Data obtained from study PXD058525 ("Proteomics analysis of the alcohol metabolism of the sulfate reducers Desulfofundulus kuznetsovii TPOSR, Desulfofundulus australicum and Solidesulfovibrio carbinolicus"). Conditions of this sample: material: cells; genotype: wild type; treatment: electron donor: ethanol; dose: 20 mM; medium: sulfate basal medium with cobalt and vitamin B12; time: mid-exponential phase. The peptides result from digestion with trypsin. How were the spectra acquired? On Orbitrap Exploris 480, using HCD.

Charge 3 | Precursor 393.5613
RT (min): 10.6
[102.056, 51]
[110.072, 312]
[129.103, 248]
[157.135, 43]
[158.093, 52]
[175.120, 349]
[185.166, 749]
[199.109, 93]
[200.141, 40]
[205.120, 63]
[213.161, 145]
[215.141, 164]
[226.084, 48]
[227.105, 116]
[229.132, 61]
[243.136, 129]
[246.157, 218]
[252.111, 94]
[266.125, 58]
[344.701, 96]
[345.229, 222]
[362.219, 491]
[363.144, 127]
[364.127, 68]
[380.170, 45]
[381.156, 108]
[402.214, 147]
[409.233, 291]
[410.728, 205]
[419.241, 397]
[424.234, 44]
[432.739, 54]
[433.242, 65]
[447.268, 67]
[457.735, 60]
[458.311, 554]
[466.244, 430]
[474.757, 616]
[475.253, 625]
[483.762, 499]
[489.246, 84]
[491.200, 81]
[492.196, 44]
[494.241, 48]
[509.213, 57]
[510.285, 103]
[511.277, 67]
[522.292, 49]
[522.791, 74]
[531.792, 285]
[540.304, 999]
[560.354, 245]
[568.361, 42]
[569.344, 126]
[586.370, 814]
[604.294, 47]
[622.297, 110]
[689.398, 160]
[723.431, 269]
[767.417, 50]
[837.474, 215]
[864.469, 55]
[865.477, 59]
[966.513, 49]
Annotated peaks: imm E 102.056, imm H 110.072, y1-NH3 158.093, y1 175.120, a2 185.166, b2 213.161, int. LE-CO 215.141, y2-NH3 229.132, int. LE 243.136, y2 246.157, int. NH 252.111, int. HQ 266.125, y3 345.229, y6^2 362.219, int. ENH-H2O 363.144, int. NHQ 380.170, int. ENH 381.156, y7-NH3^2 410.728, y7^2 419.241, y4 458.311, y8-H2O^2 474.757, y8-NH3^2 475.253, y8^2 483.762, int. LENH 494.241, int. ENHQ 509.213, y9-NH3^2 531.792, y9^2 540.304, y5-NH3 569.344, y5 586.370, y6 723.431, y7 837.474, y8 966.513
Top hit: VLENHQLVAR
Estimated probability: 0.99
Close rivals: none
Elemental formula: C51H87N17O15; Monoisotopic mass: 1177.6568 Da; Precursor error: +4.5 ppm; Matched intensity: 74%; Bond coverage: 9 of 9; Residues the ladder does not order: none